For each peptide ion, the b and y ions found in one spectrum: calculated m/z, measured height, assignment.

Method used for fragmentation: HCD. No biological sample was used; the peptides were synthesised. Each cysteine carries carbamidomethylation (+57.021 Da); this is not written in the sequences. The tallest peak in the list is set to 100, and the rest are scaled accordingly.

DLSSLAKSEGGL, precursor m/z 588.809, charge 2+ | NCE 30
132.102,66.0 <y1>
189.123,18.0 <y2>
229.118,100.0 <b2>
246.145,11.0 <y3>
316.150,22.0 <b3>
387.721,5.0 <y8^2>
403.182,8.0 <b4>
462.219,9.0 <y5>
474.753,2.0 <y10^2>
516.266,7.0 <b5>
587.304,7.0 <b6>
590.314,42.0 <y6>
661.352,95.0 <y7>
715.398,3.0 <b7>
774.436,34.0 <y8>
802.430,5.0 <b8>
861.468,39.0 <y9>
931.473,9.0 <b9>
948.500,77.0 <y10>
1045.516,6.0 <b11>

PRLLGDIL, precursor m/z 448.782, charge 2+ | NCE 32
132.102,19.0 <y1>
245.186,2.0 <y2>
254.161,2.0 <b2>
326.692,17.0 <b6^2>
367.245,1.0 <b3>
480.329,2.0 <b4>
537.351,3.0 <b5>
652.378,100.0 <b6>
765.462,13.0 <b7>

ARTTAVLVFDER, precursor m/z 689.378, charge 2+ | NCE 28
175.119,14.0 <y1>
228.146,4.0 <b2>
304.162,100.0 <y2>
329.193,1.0 <b3>
566.257,1.0 <y4>
600.346,2.0 <b6>
665.325,3.0 <y5>
713.430,4.0 <b7>
778.409,4.0 <y6>
812.499,4.0 <b8>
877.478,2.0 <y7>
948.515,3.0 <y8>
959.567,3.0 <b9>
1049.563,2.0 <y9>
1074.594,79.0 <b10>
1150.610,10.0 <y10>
1203.637,7.0 <b11>

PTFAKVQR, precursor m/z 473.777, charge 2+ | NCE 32
175.119,29.0 <y1>
199.108,27.0 <b2>
265.674,4.0 <y4^2>
301.193,5.0 <y5^2>
303.178,9.0 <y2>
346.176,10.0 <b3>
374.727,23.0 <y6^2>
402.246,22.0 <y3>
417.213,4.0 <b4>
425.251,27.0 <y7^2>
530.341,39.0 <y4>
601.378,71.0 <y5>
644.377,2.0 <b6>
748.446,100.0 <y6>
849.494,69.0 <y7>

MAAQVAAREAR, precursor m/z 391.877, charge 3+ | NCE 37
175.119,100.0 <y1>
203.085,25.0 <b2>
246.156,44.0 <y2>
266.154,4.0 <y4^2>
274.122,5.0 <b3>
301.672,4.0 <y5^2>
375.199,16.0 <y3>
386.725,24.0 <y7^2>
450.754,25.0 <y8^2>
486.273,70.0 <y9^2>
521.791,72.0 <y10^2>
602.337,5.0 <y5>
673.374,12.0 <y6>
772.442,8.0 <y7>

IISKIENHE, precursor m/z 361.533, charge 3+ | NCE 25
148.060,23.0 <y1>
227.175,9.0 <b2>
285.119,8.0 <y2>
385.196,27.0 <y6^2>
399.162,8.0 <y3>
428.712,100.0 <y7^2>
485.254,81.0 <y8^2>
528.205,16.0 <y4>
641.289,55.0 <y5>
769.384,9.0 <y6>
856.416,18.0 <y7>

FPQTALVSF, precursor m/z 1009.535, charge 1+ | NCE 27
245.128,7.0 <b2>
253.118,3.0 <y2>
352.187,2.0 <y3>
373.187,19.0 <b3>
474.235,25.0 <b4>
545.272,53.0 <b5>
637.356,2.0 <y6>
658.356,100.0 <b6>
757.424,89.0 <b7>
765.414,2.0 <y7>
844.456,19.0 <b8>
862.467,12.0 <y8>

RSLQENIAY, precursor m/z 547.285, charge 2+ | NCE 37
182.081,38.0 <y1>
243.145,5.0 <b4^2>
244.140,2.0 <b2>
253.118,13.0 <y2>
307.666,3.0 <b5^2>
357.224,15.0 <b3>
364.688,1.0 <b6^2>
421.230,4.0 <b7^2>
485.283,23.0 <b4>
614.326,35.0 <b5>
728.369,100.0 <b6>
841.453,17.0 <b7>
912.490,9.0 <b8>

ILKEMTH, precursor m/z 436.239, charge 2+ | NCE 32
156.077,68.0 <y1>
227.175,12.0 <b2>
257.124,40.0 <y2>
323.155,29.0 <y5^2>
379.697,32.0 <y6^2>
388.165,23.0 <y3>
517.208,52.0 <y4>
645.302,100.0 <y5>
758.387,39.0 <y6>